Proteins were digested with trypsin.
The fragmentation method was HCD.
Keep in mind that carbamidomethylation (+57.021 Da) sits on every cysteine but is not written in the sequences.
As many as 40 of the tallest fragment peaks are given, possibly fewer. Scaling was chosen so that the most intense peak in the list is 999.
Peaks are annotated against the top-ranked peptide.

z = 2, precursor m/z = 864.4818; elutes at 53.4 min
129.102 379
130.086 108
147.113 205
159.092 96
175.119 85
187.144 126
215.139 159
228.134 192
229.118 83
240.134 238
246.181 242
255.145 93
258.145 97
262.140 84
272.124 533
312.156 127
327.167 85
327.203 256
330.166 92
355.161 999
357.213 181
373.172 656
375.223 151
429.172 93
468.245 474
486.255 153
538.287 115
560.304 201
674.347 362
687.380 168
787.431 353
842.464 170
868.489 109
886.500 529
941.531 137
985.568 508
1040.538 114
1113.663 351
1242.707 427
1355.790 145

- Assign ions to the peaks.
  147.113 = y1 +K; 246.181 = y2 +V; 375.223 = y3 +E; 560.304 = y5 +GQ; 674.347 = y6 +N; 787.431 = y7 +I; 886.500 = y8 +V; 985.568 = y9 +V; 1113.663 = y10 +K; 1242.707 = y11 +E; 1355.790 = y12 +I; 272.124 = b2 +(+43.01)-DL; 373.172 = b3 +T; 486.255 = b4 +I; 842.464 = b7 +EKV; 941.531 = b8 +V; 129.102 = y1-H2O; 130.086 = y1-NH3; 357.213 = y3-H2O; 868.489 = y8-H2O; 355.161 = b3-H2O; 468.245 = b4-H2O; 187.144 = internal LT-CO; 215.139 = internal LT; 228.134 = internal IN; 229.118 = internal EV; 240.134 = internal EK-H2O; 258.145 = internal EK; 327.203 = internal VIN; 429.172 = internal NGQE

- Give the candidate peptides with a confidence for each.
  1) (+43.01)-DLTIEKVVINGQEVK (firm, 99%)

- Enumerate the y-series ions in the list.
  y1, y2, y3, y5, y6, y7, y8, y9, y10, y11 and y12.

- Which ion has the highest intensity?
  For m/z 355.161, the assignment is b3-H2O: the first 3 residues (DLT), charge 1+ after loss of water.

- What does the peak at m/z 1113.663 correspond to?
  The peak at m/z 1113.663 is assigned to y10, which represents the last 10 residues (KVVINGQEVK), charge 1+.